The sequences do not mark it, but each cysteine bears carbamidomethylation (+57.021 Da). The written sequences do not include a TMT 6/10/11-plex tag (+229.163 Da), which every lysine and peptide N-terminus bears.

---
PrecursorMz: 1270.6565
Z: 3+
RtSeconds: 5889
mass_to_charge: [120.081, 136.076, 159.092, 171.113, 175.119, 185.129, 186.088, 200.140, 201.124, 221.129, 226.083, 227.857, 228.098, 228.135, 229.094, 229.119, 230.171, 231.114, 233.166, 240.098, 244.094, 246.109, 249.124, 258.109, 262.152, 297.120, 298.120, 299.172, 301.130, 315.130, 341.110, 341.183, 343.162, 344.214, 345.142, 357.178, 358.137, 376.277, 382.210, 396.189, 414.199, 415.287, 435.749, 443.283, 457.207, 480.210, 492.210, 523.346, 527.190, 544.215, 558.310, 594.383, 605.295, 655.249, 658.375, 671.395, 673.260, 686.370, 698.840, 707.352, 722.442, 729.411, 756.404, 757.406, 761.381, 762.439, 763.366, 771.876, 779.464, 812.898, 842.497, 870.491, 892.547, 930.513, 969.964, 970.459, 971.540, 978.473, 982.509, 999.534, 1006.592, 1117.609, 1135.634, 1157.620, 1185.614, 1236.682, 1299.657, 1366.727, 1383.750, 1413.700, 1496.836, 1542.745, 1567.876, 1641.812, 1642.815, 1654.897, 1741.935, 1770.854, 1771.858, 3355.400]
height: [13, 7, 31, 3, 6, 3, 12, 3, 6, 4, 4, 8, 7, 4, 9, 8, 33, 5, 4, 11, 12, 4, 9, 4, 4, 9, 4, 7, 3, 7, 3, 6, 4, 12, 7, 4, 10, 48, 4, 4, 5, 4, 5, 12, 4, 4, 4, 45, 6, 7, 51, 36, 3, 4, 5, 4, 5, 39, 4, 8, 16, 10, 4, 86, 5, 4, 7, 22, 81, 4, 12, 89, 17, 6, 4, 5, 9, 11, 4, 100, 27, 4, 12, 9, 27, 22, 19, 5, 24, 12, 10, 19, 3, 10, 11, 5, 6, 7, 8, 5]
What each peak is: 999.534 [b7], 870.491 [b6], 757.406 [b5], 779.464 [y5], 558.310 [b3], 376.277 [y1], 523.346 [y2], 686.370 [b4], 594.383 [y3], 230.171 [cleaved tag], 159.092 [imm(W)], 1006.592 [y7], 1185.614 [b8], 1383.750 [y10], 1236.682 [y9], 1299.657 [b9], 1542.745 [b11], 892.547 [y6], 722.442 [y4], 120.081 [imm(F)], 344.214 [b1], 1413.700 [b10], 1135.634 [y8], 443.283 [b2], 842.497 [a6], 186.088 [QG internal], 244.094 [DQ internal], 1642.815 [b12 iso1], 240.098 [EQ-H2O internal], 1496.836 [y11], 729.411 [a5], 358.137 [NNE internal], 1641.812 [b12], 971.540 [a7], 249.124 [FT internal], 1157.620 [a8], 229.094 [NN internal], 1771.858 [b13 iso1], 229.119 [EV internal], 544.215 [EWNN internal], 315.130 [DQA internal], 299.172 [QGL internal], 228.098 [SSA-H2O internal], 1770.854 [b13], 345.142 [TEN internal], 1741.935 [y14], 201.124 [LS internal], 1654.897 [y13], 1366.727 [y10-NH3], 414.199 [VDQA internal], 231.114 [FT-H2O internal], 658.375 [a4], 762.439 [y5-NH3], 357.178 [VEQ internal], 258.109 [EQ internal], 415.287 [a2], 457.207 [NNEV internal], 343.162 [VDQ internal], 228.135 [NI internal], 492.210 [FTEN internal], 982.509 [b7-NH3], 221.129 [FT-CO internal], 246.109 [SSA internal], 1567.876 [y12], 200.140 [NI-CO internal], 301.130 [WN internal], 185.129 [AI internal], 171.113 [GL internal]
Peptide: NVDQAIEWNNEVEQGLSSAIFTENIGQAFK - 99%
PTMs: only the fixed ones
Chemical formula: C163[13C]8H263N41[15N]2O55
Theoretical neutral mass: 3808.9314 Da
Error: +4.3 ppm
Share of listed intensity explained: 86%
Source protein: aldehyde dehydrogenase (NAD(+)) (Aldh7A1, Q8SXQ1)
Taxon: Drosophila melanogaster
Precursor neutral mass: 3808.948 Da
Order not fixed by the main ion series: Q14-L16

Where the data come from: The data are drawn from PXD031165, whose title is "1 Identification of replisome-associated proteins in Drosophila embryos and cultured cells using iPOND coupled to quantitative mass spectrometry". The sample under study is from Drosophila melanogaster. Recorded for this sample: extract: iPOND streptavidin pull-down of EdU-labelled nascent chromatin; multiplexed conditions: EdU pulse and thymidine chase replicates. Cleavage enzyme: trypsin. Ions fragmented via HCD.